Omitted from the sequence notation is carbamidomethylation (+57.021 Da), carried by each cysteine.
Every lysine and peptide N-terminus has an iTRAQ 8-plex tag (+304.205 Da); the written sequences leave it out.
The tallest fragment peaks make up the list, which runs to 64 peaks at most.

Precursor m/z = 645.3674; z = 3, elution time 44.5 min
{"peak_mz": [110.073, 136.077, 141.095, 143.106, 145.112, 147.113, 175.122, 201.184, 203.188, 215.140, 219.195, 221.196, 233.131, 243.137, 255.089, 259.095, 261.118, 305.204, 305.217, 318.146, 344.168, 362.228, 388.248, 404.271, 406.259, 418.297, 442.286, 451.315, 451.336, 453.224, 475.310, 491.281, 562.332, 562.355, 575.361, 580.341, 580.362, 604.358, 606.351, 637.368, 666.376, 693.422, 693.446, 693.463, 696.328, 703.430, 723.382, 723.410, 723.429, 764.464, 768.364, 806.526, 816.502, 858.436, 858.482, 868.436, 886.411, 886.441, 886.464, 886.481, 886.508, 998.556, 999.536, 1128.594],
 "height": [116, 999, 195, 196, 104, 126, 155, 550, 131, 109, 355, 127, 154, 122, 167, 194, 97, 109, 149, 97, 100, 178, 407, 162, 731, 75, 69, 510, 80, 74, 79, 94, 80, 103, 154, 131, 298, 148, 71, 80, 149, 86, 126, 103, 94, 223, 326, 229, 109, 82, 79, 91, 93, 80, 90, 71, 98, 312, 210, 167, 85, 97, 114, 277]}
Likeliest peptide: TPYGYLELLEK
Match confidence: 99%
Alternative assignments: none in contention
Mods: only the fixed ones | Molecular formula: C77[13C]14H144N18[15N]2O25 | Monoisotopic mass: 1933.1022 Da | Cleavages seen: 9 of 10 | Taxon: Arachis hypogaea | Observed mass: 1933.080 Da
Annotated peaks:
136.077 → imm Y
406.259 → b1
451.315 → y1
580.362 → y2
1128.594 → b7
723.410 → b4
886.464 → b5
666.376 → b3
693.446 → y3
999.536 → b6
562.355 → y2-H2O
318.146 → internal PYG
806.526 → y4
475.310 → a2
606.351 → y7++
868.436 → b5-H2O

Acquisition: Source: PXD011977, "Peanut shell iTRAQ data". Taxonomy: Arachis hypogaea. The sample: run type: fraction series; material: shell; extract: high-pH reversed-phase peptide fraction; itraq channels: mixed treatment conditions. Digest: trypsin. Mass spectrometer: TripleTOF 5600.